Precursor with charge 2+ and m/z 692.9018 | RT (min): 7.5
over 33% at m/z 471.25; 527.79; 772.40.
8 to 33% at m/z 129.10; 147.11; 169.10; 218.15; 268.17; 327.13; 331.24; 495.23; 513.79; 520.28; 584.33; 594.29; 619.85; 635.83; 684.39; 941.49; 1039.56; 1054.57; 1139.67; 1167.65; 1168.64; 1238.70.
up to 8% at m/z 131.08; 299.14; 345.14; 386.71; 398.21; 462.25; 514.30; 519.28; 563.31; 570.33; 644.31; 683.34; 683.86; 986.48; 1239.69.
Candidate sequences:
  KARQEAQEIIAK [fairly confident, 90%]
Mods: none | Monoisotopic mass: 1383.7834 Da | Backbone bonds with an ion: 5 of 11 | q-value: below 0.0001 | Taxon: Acididesulfobacillus acetoxydans
Identified fragments: 527.79 (b_9^2); 471.25 (b_8^2); 584.33 (b_10^2); 218.15 (y_2); 1054.57 (b_9); 1167.65 (b_10); 941.49 (b_8); 129.10 (y_1-18); 684.39 (b_6); 147.11 (y_1); 331.24 (y_3); 619.85 (b_11^2); 1238.70 (b_11); 1168.64 (y_10-17); 1139.67 (a_10); 519.28 (b_9-17^2); 398.21 (b_7-17^2); 462.25 (b_8-18^2)

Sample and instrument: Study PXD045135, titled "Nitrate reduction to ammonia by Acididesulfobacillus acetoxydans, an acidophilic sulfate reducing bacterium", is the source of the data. Species: Acididesulfobacillus acetoxydans. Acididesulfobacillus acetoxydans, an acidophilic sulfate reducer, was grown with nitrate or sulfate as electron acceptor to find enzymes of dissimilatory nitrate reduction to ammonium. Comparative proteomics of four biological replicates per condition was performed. Recorded for this sample: strain: DSM 29876; material: cells; medium: anoxic basal medium with glycerol and yeast extract; time: mid-exponential phase; treatment: sulfate as electron acceptor (20 mM sulfate). Digestion protease: trypsin. Setup: Orbitrap Exploris 480, HCD.